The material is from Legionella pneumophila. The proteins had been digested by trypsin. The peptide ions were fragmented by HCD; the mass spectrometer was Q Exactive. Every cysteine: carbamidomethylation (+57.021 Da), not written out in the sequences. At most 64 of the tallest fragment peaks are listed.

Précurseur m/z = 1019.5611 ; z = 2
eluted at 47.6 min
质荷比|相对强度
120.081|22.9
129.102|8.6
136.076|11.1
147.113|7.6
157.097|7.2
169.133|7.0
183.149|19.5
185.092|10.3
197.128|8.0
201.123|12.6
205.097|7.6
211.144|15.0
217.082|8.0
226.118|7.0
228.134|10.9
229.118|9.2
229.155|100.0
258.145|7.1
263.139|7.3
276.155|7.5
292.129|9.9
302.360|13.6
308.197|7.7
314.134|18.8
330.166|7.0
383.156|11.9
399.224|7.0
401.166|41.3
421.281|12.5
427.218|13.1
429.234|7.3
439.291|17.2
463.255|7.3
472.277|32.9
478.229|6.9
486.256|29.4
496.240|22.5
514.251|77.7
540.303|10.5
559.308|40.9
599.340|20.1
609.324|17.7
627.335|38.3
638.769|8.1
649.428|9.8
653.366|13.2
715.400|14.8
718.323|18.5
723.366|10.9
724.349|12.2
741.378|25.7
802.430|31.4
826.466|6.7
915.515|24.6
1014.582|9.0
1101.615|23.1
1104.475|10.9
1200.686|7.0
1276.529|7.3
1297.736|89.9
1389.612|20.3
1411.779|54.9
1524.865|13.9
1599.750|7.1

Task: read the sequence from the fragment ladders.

The neutral mass calculated from the precursor m/z 1019.5611 and charge 2+ is 2037.108 Da.

Take water plus a proton (19.018) as the start and read the y series from the C-terminus:
y1 147.113: +128.095 = K
y2 276.155: +129.042 = E
y4 472.277: +196.122 = tentatively P + V, order unknown
y5 559.308: +87.031 = S
y(n) 715.400: +156.092 = tentatively R, or G + V, order unknown
y(n) 802.430: +87.030 = S
y(n) 915.515: +113.085 = L/I
y(n) 1014.582: +99.067 = V
y(n) 1101.615: +87.033 = S
y(n) 1200.686: +99.071 = V
y(n) 1297.736: +97.050 = P
y(n) 1411.779: +114.043 = N
y(n) 1524.865: +113.086 = L/I
Last y ion to MH+: 513.25 = an open gap

Reading the b ions from the N-terminus, with a proton (1.007) as the start:
b2 185.092: +184.085 = tentatively P + S, order unknown
b4 401.166: +216.074 = tentatively D + T, or E + S, order unknown
b5 514.251: +113.085 = L/I
b6 627.335: +113.084 = L/I
b7 741.378: +114.043 = N

That gives [184.085 Da][216.074 Da]LLNPVSVLS[156.092 Da]S[196.122 Da]EK; these steps do not settle the rest. Each L may be isoleucine.

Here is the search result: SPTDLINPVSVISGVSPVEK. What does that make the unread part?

184.085: SP, 184.085 by calculation
216.074: TD, 216.075 by calculation
156.092: GV, 156.090 by calculation
196.122: PV, 196.121 by calculation
The peptide's calculated mass is 2037.099 Da.

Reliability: firm, 99%
Ion assignments: y1-H2O = 129.102, y1 = 147.113, a2 = 157.097, int(PV-CO) = 169.133, b2 = 185.092, int(PV) = 197.128, int(IS) = 201.123, int(TD) = 217.082, int(IN) = 228.134, int(DL) = 229.118, a3 = 258.145, y2 = 276.155, int(PTD) = 314.134, int(TDL) = 330.166, b4-H2O = 383.156, b4 = 401.166, int(PTDL) = 427.218, y4 = 472.277, a5 = 486.256, b5-H2O = 496.240, b5 = 514.251, int(PTDLI) = 540.303, y5 = 559.308, a6 = 599.340, b6-H2O = 609.324, b6 = 627.335, y7 = 715.400, b7-H2O = 723.366, b7-NH3 = 724.349, b7 = 741.378, y8 = 802.430, y9 = 915.515, y10 = 1014.582, y11 = 1101.615, y12 = 1200.686, y13 = 1297.736, y14 = 1411.779, y15 = 1524.865